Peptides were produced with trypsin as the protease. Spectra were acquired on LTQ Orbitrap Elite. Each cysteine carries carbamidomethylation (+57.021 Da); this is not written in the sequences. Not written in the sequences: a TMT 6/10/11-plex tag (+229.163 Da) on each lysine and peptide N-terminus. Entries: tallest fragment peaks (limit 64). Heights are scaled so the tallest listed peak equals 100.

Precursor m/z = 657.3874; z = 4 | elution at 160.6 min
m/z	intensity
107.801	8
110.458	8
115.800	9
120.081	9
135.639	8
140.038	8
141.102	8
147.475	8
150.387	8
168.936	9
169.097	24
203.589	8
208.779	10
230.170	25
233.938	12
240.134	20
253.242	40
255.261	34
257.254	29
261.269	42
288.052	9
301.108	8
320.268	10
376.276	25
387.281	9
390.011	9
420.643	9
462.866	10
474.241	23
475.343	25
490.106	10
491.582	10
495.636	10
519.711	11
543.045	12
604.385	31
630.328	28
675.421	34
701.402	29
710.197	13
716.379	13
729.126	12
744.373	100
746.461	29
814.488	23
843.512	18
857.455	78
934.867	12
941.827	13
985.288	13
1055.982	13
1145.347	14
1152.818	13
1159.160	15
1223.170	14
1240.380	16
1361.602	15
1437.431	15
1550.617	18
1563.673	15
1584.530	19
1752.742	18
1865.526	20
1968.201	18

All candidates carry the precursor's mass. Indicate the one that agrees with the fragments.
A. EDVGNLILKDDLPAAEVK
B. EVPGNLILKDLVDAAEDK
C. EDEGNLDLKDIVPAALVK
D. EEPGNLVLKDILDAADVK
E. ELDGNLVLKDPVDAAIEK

A
Matched b and y ions: 10 for A, 1 for B, 4 for C, 2 for D and 1 for E.

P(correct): 99%
Peak identities:
whole tag	230.17
int. PAA	240.13
y1	376.28
b2	474.24
y2	475.34
y3	604.39
b4	630.33
y4	675.42
int. LKDD	701.40
a5	716.38
b5	744.37
y5	746.46
y6	843.51
b6	857.46